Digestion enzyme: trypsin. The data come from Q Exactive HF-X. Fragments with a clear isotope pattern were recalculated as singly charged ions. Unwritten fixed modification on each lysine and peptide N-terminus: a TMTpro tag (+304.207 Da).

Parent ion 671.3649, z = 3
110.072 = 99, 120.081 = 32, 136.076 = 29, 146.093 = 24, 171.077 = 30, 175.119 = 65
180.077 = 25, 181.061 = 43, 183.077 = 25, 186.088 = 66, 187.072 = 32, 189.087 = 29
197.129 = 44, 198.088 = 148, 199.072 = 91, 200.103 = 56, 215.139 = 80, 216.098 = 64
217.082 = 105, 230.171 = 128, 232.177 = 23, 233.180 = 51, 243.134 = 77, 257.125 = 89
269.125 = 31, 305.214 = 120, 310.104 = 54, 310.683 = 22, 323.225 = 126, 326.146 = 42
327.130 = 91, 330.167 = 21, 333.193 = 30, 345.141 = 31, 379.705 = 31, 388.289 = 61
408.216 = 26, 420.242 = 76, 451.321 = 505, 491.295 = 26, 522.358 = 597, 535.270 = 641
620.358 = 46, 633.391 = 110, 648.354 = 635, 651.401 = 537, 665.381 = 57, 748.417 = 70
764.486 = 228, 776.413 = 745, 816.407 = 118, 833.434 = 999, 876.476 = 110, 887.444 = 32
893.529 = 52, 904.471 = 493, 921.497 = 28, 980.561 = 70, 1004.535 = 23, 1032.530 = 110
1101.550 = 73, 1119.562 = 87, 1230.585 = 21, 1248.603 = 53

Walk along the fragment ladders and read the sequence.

Precursor: m/z 671.3649; charge: 3+; neutral mass: 2011.073 Da.

y ions read from the C-terminal end; the starting point is water plus a proton (19.018):
y1 451.321: +432.303 = K(+304.21)
y2 522.358: +71.037 = A
y3 651.401: +129.043 = E
y4 764.486: +113.085 = L/I
y5 893.529: +129.043 = E
y6 980.561: +87.032 = S
Delta (MH+ - last y): 1031.52 = unidentified residues

The b series is read from the N-terminus and starts from a proton (1.007):
b1 420.242: +419.235 = D with the terminal +304.21
b2 535.270: +115.028 = D
b3 648.354: +113.084 = L/I
b4 776.413: +128.059 = Q
b5 833.434: +57.021 = G
b6 904.471: +71.037 = A
b7 1032.530: +128.059 = Q
b8 1119.562: +87.032 = S
b9 1248.603: +129.041 = E

The matched peptide is DDLQGAQSEIEAK, calculated mass 2011.072 Da. Telling L from I takes more than these masses.

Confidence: very high, 99%
Assigned peaks: 186.088 -> QG internal; 189.087 -> SE-CO internal; 198.088 -> QS-H2O internal; 199.072 -> SE-H2O internal; 200.103 -> AQ internal; 215.139 -> EI-CO internal; 216.098 -> QS internal; 217.082 -> SE internal; 243.134 -> EI internal; 257.125 -> QGA internal; 305.214 -> whole tag; 327.130 -> QSE-H2O internal; 330.167 -> SEI internal; 345.141 -> QSE internal; 420.242 -> b1; 451.321 -> y1; 522.358 -> y2; 535.270 -> b2; 620.358 -> a3; 633.391 -> y3-H2O; 648.354 -> b3; 651.401 -> y3; 748.417 -> a4; 764.486 -> y4; 776.413 -> b4; 816.407 -> b5-NH3; 833.434 -> b5; 876.476 -> a6; 887.444 -> b6-NH3; 893.529 -> y5; 904.471 -> b6; 980.561 -> y6; 1004.535 -> a7; 1032.530 -> b7; 1101.550 -> b8-H2O; 1119.562 -> b8; 1230.585 -> b9-H2O; 1248.603 -> b9